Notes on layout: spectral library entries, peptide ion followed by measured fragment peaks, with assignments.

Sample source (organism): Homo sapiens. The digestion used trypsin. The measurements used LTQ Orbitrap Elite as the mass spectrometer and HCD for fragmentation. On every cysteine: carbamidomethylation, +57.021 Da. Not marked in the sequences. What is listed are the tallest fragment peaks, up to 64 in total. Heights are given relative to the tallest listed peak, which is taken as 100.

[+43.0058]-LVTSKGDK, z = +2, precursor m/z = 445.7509
120.08	8	?
129.09	2	?
129.10	88	a(1)
129.11	2	?
130.09	10	y(1)-NH3
136.08	3	?
147.11	9	y(1)
155.21	2	?
157.10	45	b(1)
175.12	6	?
185.09	4	?
185.16	26	?
187.11	2	?
201.12	3	VT internal
211.14	9	?
213.09	5	?
213.16	10	?
216.13	8	SK internal
219.15	6	?
226.12	2	?
238.25	2	?
247.14	2	?
256.17	9	b(2)
262.14	3	y(2)
301.15	4	y(3)-H2O
309.16	2	?
314.21	2	?
317.18	5	TSK internal
318.17	7	y(6)++
319.16	18	y(3)
339.20	2	b(3)-H2O
358.21	4	?
358.70	1	y(7)-H2O++
367.71	7	y(7)++
374.20	2	TSKG internal
388.18	3	SKGD internal
415.25	7	?
415.74	3	?
416.25	2	VTSK internal
424.25	16	?
429.25	2	y(4)-H2O
437.24	9	parent-NH3++
489.23	10	?
507.24	4	?
516.27	4	y(5)-H2O
523.36	2	?
534.29	27	y(5)
544.29	3	?
588.30	4	?
599.31	2	?
606.31	3	?
617.32	9	y(6)-H2O
635.20	3	?
635.33	100	y(6)
635.47	2	?
643.36	5	?
701.39	3	?
716.39	6	y(7)-H2O
717.40	3	?
734.40	52	y(7)
744.39	2	b(7)
745.37	2	?
760.37	2	?
790.42	2	?
P(correct): 0.90